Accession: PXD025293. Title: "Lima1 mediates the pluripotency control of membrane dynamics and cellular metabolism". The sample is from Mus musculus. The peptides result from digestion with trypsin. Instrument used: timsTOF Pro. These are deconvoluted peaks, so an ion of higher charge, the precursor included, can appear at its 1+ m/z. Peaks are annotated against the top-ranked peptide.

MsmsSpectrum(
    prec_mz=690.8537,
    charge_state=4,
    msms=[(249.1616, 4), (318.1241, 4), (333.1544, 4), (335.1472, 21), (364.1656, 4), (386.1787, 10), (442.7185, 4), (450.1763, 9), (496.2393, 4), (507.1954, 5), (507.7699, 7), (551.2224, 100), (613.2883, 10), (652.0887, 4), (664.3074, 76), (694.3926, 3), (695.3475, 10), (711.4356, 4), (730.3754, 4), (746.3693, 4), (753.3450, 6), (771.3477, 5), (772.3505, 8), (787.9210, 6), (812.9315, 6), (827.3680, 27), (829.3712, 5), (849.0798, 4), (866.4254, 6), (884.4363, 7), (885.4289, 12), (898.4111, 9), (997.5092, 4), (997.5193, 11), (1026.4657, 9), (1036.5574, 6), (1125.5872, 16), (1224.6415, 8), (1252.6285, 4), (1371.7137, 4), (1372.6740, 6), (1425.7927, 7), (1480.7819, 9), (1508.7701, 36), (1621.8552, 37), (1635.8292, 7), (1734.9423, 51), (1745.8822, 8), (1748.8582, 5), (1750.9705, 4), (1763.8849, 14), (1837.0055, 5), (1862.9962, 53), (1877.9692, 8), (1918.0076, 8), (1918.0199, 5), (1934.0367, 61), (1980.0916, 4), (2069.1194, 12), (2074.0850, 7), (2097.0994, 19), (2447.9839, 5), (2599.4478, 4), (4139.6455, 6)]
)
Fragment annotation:
335.1472 y2
450.1763 y3
551.2224 y4
664.3074 y5
827.3680 y6
898.4111 y7
1026.4657 y8
1252.6285 y10
695.3475 y11²⁺
1635.8292 y13
1763.8849 y14
613.2883 b5
771.3477 b7
386.1787 b7²⁺
884.4363 b8
442.7185 b8²⁺
997.5193 b9
1125.5872 b10
1224.6415 b11
1371.7137 b12
1508.7701 b13
1621.8552 b14
1734.9423 b15
1862.9962 b16
1934.0367 b17
2097.0994 b18
318.1241 y2-NH3
1372.6740 y11-NH3
1745.8822 y14-H2O
2074.0850 y17-NH3
753.3450 b7-H2O
866.4254 b8-H2O
746.3693 b13-NH3²⁺
1480.7819 a13
Best match: [-17.0265]-QNHIHGTLLQVFHLLQAYITDC[+57.0215]R 0.99
PTMs: cyclisation to pyroglutamate on the N-terminus and carbamidomethylation on C22; Formula: C124H190N36O34S; Precursor error: -3.9 ppm; Backbone bonds with an ion: 16 of 22; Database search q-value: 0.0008; Protein: tRNA (32-2'-O)-methyltransferase regulator THADA (Thada, A8C756); Location: 1391-1413; Taxon: Mus musculus; Precursor neutral mass: 2759.386 Da